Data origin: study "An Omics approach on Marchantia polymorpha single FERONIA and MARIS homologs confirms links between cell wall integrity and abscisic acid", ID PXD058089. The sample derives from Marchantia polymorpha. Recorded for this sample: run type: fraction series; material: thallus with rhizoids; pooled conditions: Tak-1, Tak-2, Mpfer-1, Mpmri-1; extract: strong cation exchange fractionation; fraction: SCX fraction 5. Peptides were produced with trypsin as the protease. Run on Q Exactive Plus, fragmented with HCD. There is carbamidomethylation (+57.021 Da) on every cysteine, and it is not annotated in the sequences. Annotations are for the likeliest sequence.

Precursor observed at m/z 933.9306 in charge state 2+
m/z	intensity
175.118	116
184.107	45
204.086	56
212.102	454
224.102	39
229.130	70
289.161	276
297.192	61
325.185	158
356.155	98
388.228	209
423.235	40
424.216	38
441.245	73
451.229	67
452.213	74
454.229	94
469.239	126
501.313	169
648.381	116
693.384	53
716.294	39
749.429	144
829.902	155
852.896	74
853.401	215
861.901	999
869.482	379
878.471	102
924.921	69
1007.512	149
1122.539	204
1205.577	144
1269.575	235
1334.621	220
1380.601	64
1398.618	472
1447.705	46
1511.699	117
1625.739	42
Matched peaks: 175.118 y(1); 289.161 y(2); 388.228 y(3); 501.313 y(4); 648.381 y(5); 749.429 y(6); 878.471 y(7); 1007.512 y(8); 1122.539 y(9); 1269.575 y(10); 1398.618 y(11); 1511.699 y(12); 1625.739 y(13); 861.901 y(14) 2+; 356.155 b(4); 469.239 b(5); 1205.577 y(10)-CH4SO; 1334.621 y(11)-CH4SO; 1380.601 y(11)-H2O; 1447.705 y(12)-CH4SO; 829.902 y(14)-CH4SO 2+; 852.896 y(14)-H2O 2+; 224.102 b(3)-H2O; 451.229 b(5)-H2O; 452.213 b(5)-NH3; 441.245 a(5); 924.921 precursor-H2O 2+; 184.107 internal PN-CO; 212.102 internal PN; 325.185 internal PNI; 454.229 internal PNIE; 716.294 internal PNIEM[Oxidation]D
Candidate: GSPNIEM[Oxidation]DEETFLVNR
Confidence: 0.99
Calculated monoisotopic mass: 1865.8465 Da
Intensity explained: 86%
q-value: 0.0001